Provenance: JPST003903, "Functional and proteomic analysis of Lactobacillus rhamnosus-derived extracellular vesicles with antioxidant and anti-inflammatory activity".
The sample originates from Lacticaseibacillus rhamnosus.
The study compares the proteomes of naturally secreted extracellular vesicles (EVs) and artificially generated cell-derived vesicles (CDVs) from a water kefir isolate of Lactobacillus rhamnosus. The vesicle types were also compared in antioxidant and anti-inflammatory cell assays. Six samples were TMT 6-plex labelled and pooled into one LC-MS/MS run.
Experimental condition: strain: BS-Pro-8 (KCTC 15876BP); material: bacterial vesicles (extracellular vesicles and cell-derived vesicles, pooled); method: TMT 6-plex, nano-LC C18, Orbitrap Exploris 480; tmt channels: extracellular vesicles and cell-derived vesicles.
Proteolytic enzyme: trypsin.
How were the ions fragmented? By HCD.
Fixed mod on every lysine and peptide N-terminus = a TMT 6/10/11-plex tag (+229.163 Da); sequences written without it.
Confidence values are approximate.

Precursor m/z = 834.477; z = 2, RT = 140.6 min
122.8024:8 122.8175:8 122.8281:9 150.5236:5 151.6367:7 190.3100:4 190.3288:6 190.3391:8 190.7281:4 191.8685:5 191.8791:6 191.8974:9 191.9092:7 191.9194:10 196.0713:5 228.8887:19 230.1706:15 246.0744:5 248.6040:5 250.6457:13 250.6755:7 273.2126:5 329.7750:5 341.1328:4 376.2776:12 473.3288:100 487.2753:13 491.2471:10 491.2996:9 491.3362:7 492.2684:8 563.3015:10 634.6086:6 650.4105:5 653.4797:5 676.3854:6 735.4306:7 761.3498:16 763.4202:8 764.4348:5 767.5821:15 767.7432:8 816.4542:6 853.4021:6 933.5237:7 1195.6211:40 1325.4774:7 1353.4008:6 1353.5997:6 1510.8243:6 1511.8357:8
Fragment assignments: 376.28 -> y1 +K; 473.33 -> y2 +P; 735.43 -> y4 +FD; 492.27 -> b2 +DF; 563.30 -> b3 +A; 676.39 -> b4 +L; 763.42 -> b5 +S; 933.52 -> b7 +AV; 1195.62 -> b9 +FD; 816.45 -> b6-H2O; 230.17 -> tag ion
Best candidate: DFALSAVFDPK, 0.99
PTMs: only the fixed ones; Explained intensity: 42%; Bond coverage: 7 of 10; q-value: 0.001; Protein's organism: Lacticaseibacillus rhamnosus; Order not shown by the fragments: D1-F2, A6-V7, F8-D9